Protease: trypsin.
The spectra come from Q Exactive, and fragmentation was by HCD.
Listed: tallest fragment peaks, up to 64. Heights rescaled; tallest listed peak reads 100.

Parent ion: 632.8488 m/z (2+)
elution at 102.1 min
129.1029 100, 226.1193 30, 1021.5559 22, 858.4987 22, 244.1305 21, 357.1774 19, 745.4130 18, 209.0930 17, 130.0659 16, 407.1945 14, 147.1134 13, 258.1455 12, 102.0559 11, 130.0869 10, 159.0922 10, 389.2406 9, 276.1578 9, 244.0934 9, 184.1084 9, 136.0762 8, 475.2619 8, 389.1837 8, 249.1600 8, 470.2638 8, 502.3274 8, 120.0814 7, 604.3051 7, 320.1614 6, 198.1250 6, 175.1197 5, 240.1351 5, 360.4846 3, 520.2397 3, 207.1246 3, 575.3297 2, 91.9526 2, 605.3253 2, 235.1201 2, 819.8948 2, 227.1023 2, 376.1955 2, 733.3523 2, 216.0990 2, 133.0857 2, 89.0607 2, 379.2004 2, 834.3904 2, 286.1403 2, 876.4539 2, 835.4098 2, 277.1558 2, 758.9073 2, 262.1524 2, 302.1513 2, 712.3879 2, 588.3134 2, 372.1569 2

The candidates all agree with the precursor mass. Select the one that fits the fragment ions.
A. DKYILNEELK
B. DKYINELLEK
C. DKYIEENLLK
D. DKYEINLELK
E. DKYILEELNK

B (DKYINELLEK). Matching the b and y ions to the spectrum gives 9 for A, 11 for B, 7 for C, 9 for D and 7 for E.

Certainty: 99%
Peak labels: 147.1134 y1 | 276.1578 y2 | 389.2406 y3 | 502.3274 y4 | 745.4130 y6 | 858.4987 y7 | 1021.5559 y8 | 575.3297 y9 2+ | 244.1305 b2 | 407.1945 b3 | 876.4539 b7 | 129.1029 y1-H2O | 130.0869 y1-NH3 | 258.1455 y2-H2O | 226.1193 b2-H2O | 227.1023 b2-NH3 | 389.1837 b3-H2O | 379.2004 a3 | 216.0990 NE-CO internal | 244.0934 NE internal | 249.1600 YI-CO internal | 277.1558 YI internal | 357.1774 INE internal | 470.2638 INEL internal | 520.2397 YINE internal | 102.0559 Imm-E | 136.0762 Imm-Y